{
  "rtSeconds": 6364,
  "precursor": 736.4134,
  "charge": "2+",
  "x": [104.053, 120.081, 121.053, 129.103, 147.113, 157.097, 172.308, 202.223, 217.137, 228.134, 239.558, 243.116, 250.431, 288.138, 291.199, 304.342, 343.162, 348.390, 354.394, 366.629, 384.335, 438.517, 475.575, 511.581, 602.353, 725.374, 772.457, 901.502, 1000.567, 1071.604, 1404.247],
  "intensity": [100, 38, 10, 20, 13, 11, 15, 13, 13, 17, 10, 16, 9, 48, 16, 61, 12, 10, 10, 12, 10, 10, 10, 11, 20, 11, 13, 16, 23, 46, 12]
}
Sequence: GVMLAVEAVVENLK
Conf.: confident, 99%
Mods: none; Molecular formula: C65H114N16O20S; Calculated mass: 1470.8116 Da; Precursor mass error: +0.4 ppm; Intensity explained: 54%; Bonds covered: 8 of 13; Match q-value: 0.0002; Residues whose order the peaks leave open: G1-V2, A8-V9, V10-L13
Ions assigned: 147.11 y1+; 602.35 y5+; 772.46 y7+; 901.50 y8+; 1000.57 y9+; 1071.60 y10+; 157.10 b2+; 288.14 b3+; 129.10 a2+; 228.13 int(NL); 343.16 int(VEN); 104.05 imm(M)

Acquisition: Peptides were generated by digestion with trypsin. Instrument = Q Exactive.